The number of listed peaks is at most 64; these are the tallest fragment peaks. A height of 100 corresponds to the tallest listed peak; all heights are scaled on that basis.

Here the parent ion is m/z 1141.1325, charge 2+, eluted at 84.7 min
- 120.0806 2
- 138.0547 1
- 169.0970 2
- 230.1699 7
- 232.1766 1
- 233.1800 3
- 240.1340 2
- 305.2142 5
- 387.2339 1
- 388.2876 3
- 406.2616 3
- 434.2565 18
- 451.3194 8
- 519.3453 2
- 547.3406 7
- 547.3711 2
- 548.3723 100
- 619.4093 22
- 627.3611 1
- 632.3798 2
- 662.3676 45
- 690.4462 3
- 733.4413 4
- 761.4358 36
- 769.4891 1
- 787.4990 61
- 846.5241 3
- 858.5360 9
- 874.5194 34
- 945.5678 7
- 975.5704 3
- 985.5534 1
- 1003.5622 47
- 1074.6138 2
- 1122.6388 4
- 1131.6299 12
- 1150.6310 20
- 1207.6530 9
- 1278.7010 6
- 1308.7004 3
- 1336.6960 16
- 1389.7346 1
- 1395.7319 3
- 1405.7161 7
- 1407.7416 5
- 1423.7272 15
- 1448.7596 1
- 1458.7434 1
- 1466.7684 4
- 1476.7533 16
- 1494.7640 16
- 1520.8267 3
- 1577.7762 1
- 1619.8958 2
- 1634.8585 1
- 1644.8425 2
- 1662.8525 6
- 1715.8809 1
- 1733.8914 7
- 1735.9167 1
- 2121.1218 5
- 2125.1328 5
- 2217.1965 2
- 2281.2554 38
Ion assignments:
* 451.3194 = y1
* 548.3723 = y2
* 619.4093 = y3
* 690.4462 = y4
* 787.4990 = y5
* 858.5360 = y6
* 945.5678 = y7
* 1074.6138 = y8
* 1131.6299 = y9
* 1278.7010 = y10
* 1407.7416 = y11
* 1520.8267 = y12
* 1619.8958 = y13
* 434.2565 = b1
* 547.3406 = b2
* 662.3676 = b3
* 761.4358 = b4
* 874.5194 = b5
* 1003.5622 = b6
* 1150.6310 = b7
* 1207.6530 = b8
* 1336.6960 = b9
* 1423.7272 = b10
* 1494.7640 = b11
* 1662.8525 = b13
* 1733.8914 = b14
* 1389.7346 = y11-H2O
* 985.5534 = b6-H2O
* 1405.7161 = b10-H2O
* 1476.7533 = b11-H2O
* 1644.8425 = b13-H2O
* 1715.8809 = b14-H2O
* 406.2616 = a1
* 519.3453 = a2
* 733.4413 = a4
* 846.5241 = a5
* 975.5704 = a6
* 1122.6388 = a7
* 1308.7004 = a9
* 1395.7319 = a10
* 1466.7684 = a11
* 1634.8585 = a13
* 2281.2554 = parent
* 169.0970 = internal AP
* 240.1340 = internal APA
* 120.0806 = imm(F)
* 305.2142 = tag ion
Candidates, best first:
1) (+304.21)-EIDVLEFGESAPAAPK(+304.21), confident
Chemical formula: C91[13C]14H167N19[15N]4O32 | Calculated mass: 2280.2499 Da | Cleavages seen: 15 of 15 | Protein match: Paralemmin-1 (Palm, Q920Q0) | Location: 94-109 | Organism: Rattus norvegicus | Residues whose order the peaks leave open: none

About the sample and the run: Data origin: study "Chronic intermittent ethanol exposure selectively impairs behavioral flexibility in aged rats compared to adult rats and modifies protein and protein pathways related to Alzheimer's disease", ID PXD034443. Biological source: Rattus norvegicus. The sample: material: hippocampus; time: young adult (8 weeks old at start); tmt mix: ethanol gavage and water gavage rats; fraction: 19. Digested with trypsin. MS instrument: Q Exactive HF.